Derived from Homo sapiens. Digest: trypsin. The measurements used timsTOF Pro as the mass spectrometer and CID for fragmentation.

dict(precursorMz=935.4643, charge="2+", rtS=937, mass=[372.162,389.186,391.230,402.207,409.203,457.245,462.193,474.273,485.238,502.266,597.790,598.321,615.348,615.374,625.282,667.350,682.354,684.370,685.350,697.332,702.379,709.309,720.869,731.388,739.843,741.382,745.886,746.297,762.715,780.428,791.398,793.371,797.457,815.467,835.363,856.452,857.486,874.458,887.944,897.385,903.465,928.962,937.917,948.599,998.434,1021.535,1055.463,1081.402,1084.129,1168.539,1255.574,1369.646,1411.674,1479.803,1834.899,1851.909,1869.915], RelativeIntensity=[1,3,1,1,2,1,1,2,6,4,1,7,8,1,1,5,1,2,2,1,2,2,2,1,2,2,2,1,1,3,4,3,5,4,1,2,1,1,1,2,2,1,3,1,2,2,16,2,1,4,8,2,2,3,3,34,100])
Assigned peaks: y10 at 1168.539 | y11 at 1255.574 | y13^2+ at 741.382 | b3 at 389.186 | b4 at 502.266 | b5 at 615.348 | b6 at 702.379 | b4-NH3 at 485.238 | b5-NH3 at 598.321 | b6-H2O at 684.370 | b6-NH3 at 685.350 | a4 at 474.273 | p-CH4SO^2+ at 903.465 | p at 1869.915
Leading candidate: M[+15.9949]LQLLSNC[+57.0215]PAETAHLR (80%); or another sequence or form (20%)